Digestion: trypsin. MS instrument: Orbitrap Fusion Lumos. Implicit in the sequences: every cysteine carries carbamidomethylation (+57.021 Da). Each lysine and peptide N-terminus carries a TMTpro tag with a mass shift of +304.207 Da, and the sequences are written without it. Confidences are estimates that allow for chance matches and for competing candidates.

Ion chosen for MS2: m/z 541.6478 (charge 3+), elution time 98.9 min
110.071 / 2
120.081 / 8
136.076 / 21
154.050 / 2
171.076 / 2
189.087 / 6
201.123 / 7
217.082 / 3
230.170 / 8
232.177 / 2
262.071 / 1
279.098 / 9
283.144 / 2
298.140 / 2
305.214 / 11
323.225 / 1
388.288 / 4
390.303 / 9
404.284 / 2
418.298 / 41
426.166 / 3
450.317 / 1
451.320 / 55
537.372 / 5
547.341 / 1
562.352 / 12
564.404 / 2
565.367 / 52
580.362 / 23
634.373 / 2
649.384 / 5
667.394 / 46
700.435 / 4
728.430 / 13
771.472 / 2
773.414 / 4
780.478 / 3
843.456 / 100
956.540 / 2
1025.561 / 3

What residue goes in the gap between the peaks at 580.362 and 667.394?
The interval measures 87.032 and matches serine (S), residue mass 87.032.

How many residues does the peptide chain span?
8 residues long.

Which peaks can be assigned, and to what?
120.08 → imm F
136.08 → imm Y
189.09 → internal SE-CO
201.12 → internal IS
217.08 → internal SE
279.10 → internal YD
305.21 → cleaved tag
390.30 → a1
418.30 → b1
426.17 → internal FYD
451.32 → y1
537.37 → a2
562.35 → y2-H2O
565.37 → b2
580.36 → y2
649.38 → y3-H2O
667.39 → y3
700.44 → a3
728.43 → b3
780.48 → y4
843.46 → b4
956.54 → b5
1025.56 → b6-H2O

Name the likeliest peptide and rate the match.
LFYDISEK
Conf.: 99%

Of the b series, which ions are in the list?
b1, b2, b3, b4 and b5.

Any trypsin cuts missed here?
No, none.

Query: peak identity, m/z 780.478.
Peak m/z 780.478 -> y4: the last 4 residues (ISEK), charge 1+.

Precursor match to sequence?
Error +0.2 ppm vs. calculated m/z 541.6477.